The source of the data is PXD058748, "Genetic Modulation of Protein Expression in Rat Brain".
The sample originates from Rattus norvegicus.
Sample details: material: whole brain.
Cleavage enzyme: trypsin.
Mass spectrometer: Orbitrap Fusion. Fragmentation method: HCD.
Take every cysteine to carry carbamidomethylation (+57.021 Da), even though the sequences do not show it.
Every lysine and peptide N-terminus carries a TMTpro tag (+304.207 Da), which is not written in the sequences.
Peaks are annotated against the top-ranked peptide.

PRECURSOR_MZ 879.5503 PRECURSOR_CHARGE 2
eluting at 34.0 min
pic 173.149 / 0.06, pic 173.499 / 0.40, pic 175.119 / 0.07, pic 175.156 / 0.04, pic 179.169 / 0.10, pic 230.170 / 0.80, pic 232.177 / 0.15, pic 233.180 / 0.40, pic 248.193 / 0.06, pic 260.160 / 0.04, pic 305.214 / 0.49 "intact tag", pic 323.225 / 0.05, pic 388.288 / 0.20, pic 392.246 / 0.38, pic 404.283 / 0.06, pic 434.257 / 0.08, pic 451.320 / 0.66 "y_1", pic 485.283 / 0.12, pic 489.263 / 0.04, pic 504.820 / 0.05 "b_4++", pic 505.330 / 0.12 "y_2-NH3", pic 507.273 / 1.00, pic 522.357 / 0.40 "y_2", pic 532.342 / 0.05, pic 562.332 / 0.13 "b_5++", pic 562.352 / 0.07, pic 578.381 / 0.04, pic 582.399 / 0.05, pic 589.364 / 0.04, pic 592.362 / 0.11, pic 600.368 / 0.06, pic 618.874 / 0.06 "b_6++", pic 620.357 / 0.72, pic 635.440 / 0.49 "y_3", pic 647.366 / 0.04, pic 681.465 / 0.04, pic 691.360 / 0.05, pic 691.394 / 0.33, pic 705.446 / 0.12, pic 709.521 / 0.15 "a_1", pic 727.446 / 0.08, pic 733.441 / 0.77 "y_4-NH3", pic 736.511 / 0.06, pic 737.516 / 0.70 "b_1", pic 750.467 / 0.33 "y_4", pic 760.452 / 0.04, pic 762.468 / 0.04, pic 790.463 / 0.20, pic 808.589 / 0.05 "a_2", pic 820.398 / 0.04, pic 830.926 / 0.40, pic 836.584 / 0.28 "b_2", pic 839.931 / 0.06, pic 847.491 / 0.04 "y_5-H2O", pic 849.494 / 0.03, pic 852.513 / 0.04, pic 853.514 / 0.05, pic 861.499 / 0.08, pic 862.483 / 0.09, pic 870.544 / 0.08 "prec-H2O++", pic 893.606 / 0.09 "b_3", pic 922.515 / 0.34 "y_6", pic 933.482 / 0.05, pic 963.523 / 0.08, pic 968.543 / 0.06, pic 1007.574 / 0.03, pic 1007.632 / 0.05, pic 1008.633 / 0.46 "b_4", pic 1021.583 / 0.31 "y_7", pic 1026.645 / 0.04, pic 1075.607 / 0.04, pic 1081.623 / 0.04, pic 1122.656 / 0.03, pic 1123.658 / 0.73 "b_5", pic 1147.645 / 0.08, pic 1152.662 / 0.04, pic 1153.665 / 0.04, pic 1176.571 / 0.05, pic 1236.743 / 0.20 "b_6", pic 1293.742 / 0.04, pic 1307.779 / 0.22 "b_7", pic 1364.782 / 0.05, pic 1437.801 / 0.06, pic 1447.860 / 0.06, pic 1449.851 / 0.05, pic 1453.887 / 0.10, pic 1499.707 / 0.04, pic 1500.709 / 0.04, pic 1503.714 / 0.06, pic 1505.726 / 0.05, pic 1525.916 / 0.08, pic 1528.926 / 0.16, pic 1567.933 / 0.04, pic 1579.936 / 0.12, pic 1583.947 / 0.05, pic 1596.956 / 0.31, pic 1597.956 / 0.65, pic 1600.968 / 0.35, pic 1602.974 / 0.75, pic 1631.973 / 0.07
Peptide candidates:
- KVGDDIAK, 0.99
Modifications: only the fixed ones | Elemental formula: C60[13C]21H139N13[15N]6O22 | Cleavages seen: 7 of 7 | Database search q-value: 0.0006 | Order not fixed by the main ion series: none